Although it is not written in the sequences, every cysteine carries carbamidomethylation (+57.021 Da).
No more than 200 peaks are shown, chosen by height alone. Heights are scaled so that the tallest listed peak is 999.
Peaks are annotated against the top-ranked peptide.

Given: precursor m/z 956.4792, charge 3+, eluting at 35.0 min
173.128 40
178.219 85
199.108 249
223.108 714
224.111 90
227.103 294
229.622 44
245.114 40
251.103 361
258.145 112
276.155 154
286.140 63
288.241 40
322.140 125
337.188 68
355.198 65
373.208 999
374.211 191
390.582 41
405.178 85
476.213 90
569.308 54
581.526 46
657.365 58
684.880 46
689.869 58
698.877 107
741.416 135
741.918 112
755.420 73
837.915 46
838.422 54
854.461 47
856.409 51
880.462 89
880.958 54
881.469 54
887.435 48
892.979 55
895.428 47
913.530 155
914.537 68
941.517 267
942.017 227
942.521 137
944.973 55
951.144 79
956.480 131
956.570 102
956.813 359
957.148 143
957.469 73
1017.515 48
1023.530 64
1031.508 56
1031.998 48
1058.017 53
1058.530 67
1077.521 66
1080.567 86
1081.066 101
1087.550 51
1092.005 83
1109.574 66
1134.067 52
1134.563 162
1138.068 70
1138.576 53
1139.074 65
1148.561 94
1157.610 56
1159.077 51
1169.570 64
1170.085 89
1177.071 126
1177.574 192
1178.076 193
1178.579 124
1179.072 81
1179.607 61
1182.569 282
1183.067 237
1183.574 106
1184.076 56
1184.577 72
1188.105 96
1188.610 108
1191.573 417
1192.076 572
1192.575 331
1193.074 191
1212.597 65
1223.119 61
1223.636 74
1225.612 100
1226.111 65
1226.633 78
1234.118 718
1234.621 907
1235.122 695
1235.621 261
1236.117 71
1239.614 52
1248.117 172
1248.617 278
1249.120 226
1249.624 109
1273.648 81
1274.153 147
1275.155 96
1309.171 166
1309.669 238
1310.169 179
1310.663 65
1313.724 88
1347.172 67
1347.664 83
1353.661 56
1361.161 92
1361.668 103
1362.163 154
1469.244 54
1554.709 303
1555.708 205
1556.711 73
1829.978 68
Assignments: 276.155 is y2 +EK; 373.208 is y3 +P; 1313.724 is y12; 657.365 is y12 2+; 941.517 is y17 2+; 1080.567 is y19 2+ +YD; 1138.068 is y20 2+ +D; 1223.119 is y22 2+ +AV; 1273.648 is y23 2+ +T; 1309.171 is y24 2+ +A; 251.103 is b2 +SY; 322.140 is b3 +A; 1554.709 is b14; 1191.573 is b22 2+; 1248.117 is b23 2+ +I; 1361.161 is b25 2+ +PE; 258.145 is y2-H2O; 355.198 is y3-H2O; 405.178 is b4-H2O; 476.213 is b5-H2O; 895.428 is b16-H2O 2+; 1182.569 is b22-H2O 2+; 223.108 is a2; 956.480 is precursor 3+; 199.108 is internal PT; 227.103 is internal PE; 286.140 is internal AVD; 224.111 is a2 isotope; 374.211 is y3 isotope; 942.017 is y17 2+ isotope; 942.521 is y17 2+ 2nd isotope; 956.813 is precursor 3+ isotope; 957.148 is precursor 3+ 2nd isotope; 1081.066 is y19 2+ isotope; 1138.576 is y20 2+ isotope; 1139.074 is y20 2+ 2nd isotope; 1183.067 is b22-H2O 2+ isotope; 1183.574 is b22-H2O 2+ 2nd isotope; 1184.076 is b22-H2O 2+ 3rd isotope; 1192.076 is b22 2+ isotope; 1192.575 is b22 2+ 2nd isotope; 1193.074 is b22 2+ 3rd isotope; 1248.617 is b23 2+ isotope; 1249.120 is b23 2+ 2nd isotope; 1249.624 is b23 2+ 3rd isotope; 1274.153 is y23 2+ isotope; 1309.669 is y24 2+ isotope; 1310.169 is y24 2+ 2nd isotope; 1310.663 is y24 2+ 3rd isotope; 1361.668 is b25 2+ isotope; 1362.163 is b25 2+ 2nd isotope; 1555.708 is b14 isotope; 1556.711 is b14 2nd isotope
Likeliest peptide: SYATAVDYDVRPTDRPGMSVISIPEK
Confidence in the match: strong, 90%
Other candidates: none found
Elemental formula: C125H199N33O42S | Share of listed intensity explained: 57% | Bonds covered: 11 of 25 | Source protein: YD repeat protein (Fjoh_0606, A5FMC0) | Neutral mass: 2866.416 Da

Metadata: The sample analysed here came from Flavobacterium johnsoniae UW101. Sample conditions: strain: UW101; extract: SDS-PAGE gel bands, trypsin digest. Digestion was done with trypsin. Spectrometer: Orbitrap Fusion Lumos.